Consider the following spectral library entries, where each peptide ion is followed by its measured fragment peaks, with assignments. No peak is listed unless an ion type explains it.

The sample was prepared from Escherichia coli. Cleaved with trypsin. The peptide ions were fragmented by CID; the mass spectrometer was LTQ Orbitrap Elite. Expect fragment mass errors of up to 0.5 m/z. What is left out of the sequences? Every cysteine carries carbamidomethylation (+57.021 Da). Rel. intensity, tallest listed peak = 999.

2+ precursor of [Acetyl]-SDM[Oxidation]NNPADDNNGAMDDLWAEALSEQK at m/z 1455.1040
491.1 271 y4
604.2 251 y5
620.4 206 b5
675.3 753 y6
771.1 217 b7-17
786.3 287 y7-18
804.4 247 y7
805.4 161 y7 M+1
875.2 999 y8
876.2 411 y8 M+1
903.4 199 b8
1061.4 794 y9
1062.6 381 y9 M+1
1174.7 218 y10
1175.7 168 y10 M+1
1246.2 311 b11
1289.6 278 y11
1374.3 385 b13
1404.6 468 y12
1405.4 279 y12 M+1
1487.5 196 b14-18
1535.5 288 y13
1663.8 458 y15
1830.5 176 b17-18
1891.8 262 y17
1892.9 187 y17 M+1
1989.7 259 y18-17
Estimated confidence: 99%